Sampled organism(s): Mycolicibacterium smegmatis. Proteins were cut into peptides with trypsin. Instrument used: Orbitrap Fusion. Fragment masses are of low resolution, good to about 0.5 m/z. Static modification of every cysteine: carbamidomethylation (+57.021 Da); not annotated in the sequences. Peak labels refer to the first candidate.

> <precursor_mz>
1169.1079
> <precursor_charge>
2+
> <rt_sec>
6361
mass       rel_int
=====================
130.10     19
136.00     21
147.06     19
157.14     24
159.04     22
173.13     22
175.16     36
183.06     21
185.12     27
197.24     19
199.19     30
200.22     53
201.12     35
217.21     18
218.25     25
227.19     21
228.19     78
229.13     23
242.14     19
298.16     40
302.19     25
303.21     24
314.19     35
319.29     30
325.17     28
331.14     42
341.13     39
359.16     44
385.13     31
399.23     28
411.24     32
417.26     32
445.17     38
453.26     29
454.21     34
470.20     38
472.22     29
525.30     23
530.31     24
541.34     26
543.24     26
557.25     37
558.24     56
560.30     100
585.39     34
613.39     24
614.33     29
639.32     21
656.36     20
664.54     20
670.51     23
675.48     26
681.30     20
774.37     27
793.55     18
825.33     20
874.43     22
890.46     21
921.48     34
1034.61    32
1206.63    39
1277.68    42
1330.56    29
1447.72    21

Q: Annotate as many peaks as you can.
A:
| m/z | ion |
|---|---|
| 175.16 | y1 |
| 319.29 | y3 |
| 560.30 | y6 |
| 675.48 | y7 |
| 774.37 | y8 |
| 921.48 | y9 |
| 1034.61 | y10 |
| 1206.63 | y12 |
| 1277.68 | y13 |
| 1447.72 | y15 |
| 185.12 | b2 |
| 298.16 | b3 |
| 656.36 | b7 |
| 890.46 | b9 |
| 302.19 | y3-NH3 |
| 543.24 | y6-NH3 |
| 157.14 | a2 or y1-H2O |
| 639.32 | y13(2+) or b7-NH3 |
| 136.00 | immonium Y |

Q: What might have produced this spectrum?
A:
  ALIAETGAYGLAGDLFVDGALGSR	0.98